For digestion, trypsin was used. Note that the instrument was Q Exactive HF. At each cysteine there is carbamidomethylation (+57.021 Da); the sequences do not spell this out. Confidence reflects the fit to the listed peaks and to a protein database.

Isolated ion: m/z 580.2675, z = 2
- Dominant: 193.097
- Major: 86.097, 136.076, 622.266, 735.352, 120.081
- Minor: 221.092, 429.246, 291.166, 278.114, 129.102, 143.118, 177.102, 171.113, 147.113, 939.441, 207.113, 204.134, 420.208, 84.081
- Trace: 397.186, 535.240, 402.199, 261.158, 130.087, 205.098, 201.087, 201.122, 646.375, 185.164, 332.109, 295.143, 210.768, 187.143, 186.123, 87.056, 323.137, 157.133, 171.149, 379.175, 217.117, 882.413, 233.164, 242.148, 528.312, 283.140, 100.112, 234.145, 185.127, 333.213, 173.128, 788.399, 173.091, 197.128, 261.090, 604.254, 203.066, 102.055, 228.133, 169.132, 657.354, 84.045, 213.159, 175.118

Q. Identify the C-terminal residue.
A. It is lysine (K).

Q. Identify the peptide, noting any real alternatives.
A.
- GYGFISDESGK, probability 99%

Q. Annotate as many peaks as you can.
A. 84.045 imm. E-H2O, 84.081 imm. K-NH3, 86.097 imm. L/I, 102.055 imm. E, 120.081 imm. F, 129.102 y1-H2O, 130.087 y1-NH3, 136.076 imm. Y, 147.113 y1, 173.128 internal IS-CO, 177.102 internal GF-CO, 186.123 y2-H2O, 193.097 a2, 201.122 internal IS, 203.066 internal SD, 204.134 y2, 205.098 internal GF, 221.092 b2, 233.164 internal FI-CO, 261.158 internal FI, 278.114 b3, 291.166 y3, 332.109 internal SDE, 402.199 y4-H2O, 420.208 y4, 535.240 y5, 604.254 y6-H2O, 622.266 y6, 735.352 y7, 882.413 y8, 939.441 y9